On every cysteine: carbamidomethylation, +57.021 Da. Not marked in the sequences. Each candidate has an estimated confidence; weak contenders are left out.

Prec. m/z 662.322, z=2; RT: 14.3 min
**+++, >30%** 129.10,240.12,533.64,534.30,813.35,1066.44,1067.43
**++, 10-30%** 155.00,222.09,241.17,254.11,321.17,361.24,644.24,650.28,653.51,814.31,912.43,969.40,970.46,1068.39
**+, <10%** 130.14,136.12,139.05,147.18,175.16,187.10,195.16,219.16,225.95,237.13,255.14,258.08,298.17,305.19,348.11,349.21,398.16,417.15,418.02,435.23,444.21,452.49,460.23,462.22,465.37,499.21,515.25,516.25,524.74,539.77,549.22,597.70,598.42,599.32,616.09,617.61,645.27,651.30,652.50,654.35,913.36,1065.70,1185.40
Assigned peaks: {"y1": 175.16, "y4": 549.22, "y5": 650.28, "y6": 813.35, "y7": 912.43, "y8": 969.40, "y9": 1066.44, "y9(2+)": 533.64, "b2": 258.08, "y3-NH3": 417.15, "b2-H2O": 240.12, "precursor-H2O(2+)": 653.51, "Imm-Y": 136.12, "y5 13C": 651.30, "y6 13C": 814.31, "y7 13C": 913.36, "y8 13C": 970.46, "y9 13C": 1067.43}
Ranked matches:
1. EKPGVYTN[Deamidated]VCR, leaning, 75%

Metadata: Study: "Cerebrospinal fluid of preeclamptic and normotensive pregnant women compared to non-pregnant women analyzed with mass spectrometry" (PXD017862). Sample species: Homo sapiens. CSF (1 mL) taken before anesthetic administration, centrifuged within one hour, stored at -80 °C; label-free LC-MS/MS on an Orbitrap Fusion Lumos. Experimental condition: material: cerebrospinal fluid. Protease for the digest: trypsin. The fragmentation method was HCD, and the measurements were made on Orbitrap Fusion Lumos. MS2 resolution: low (0.5 m/z tolerance).